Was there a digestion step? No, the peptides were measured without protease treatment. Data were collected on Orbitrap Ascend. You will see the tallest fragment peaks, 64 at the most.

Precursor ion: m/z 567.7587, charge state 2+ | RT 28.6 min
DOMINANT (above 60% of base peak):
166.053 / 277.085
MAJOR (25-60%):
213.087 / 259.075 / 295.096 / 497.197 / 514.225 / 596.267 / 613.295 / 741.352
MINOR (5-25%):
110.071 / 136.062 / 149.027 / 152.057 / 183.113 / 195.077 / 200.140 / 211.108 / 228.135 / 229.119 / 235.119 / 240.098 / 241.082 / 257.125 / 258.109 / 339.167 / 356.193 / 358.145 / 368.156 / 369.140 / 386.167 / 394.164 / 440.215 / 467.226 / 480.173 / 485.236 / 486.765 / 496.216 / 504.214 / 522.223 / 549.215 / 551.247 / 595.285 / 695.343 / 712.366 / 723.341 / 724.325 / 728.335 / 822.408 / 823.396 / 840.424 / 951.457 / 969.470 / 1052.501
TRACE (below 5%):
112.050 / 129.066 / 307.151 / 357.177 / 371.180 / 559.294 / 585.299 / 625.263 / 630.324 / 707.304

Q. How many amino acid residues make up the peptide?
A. Its length is 9 residues.

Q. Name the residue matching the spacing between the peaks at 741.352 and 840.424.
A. The gap comes to 99.072. The residue that fits is valine (V), residue mass 99.068.

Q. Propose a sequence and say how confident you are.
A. {"QEQQVQVEM(ox)": "99%"}

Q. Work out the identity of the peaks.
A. 277.09 = y2-H2O, 166.05 = y1, 295.10 = y2, 596.27 = b5-NH3, 613.30 = b5, 741.35 = b6, 497.20 = b4-NH3, 514.23 = b4, 394.16 = y3, 369.14 = b3-NH3, 386.17 = b3, 723.34 = b6-H2O, 595.29 = b5-H2O, 823.40 = b7-NH3, 496.22 = b4-H2O, 240.10 = b2-H2O, 951.46 = b8-H2O, 840.42 = b7, 522.22 = y4, 504.21 = y4-H2O, 822.41 = b7-H2O, 257.13 = int QQ, 368.16 = b3-H2O, 724.33 = b6-NH3, 339.17 = int QVE-H2O, 356.19 = int QQV, 241.08 = b2-NH3, 258.11 = b2, 228.14 = int QV, 229.12 = int VE, 969.47 = b8, 200.14 = int QV-CO, 211.11 = int VE-H2O, 485.24 = int EQQV, 585.30 = a5, 357.18 = int QVE

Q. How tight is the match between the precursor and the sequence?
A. Against the calculated m/z of 567.7584, the error is +0.5 ppm.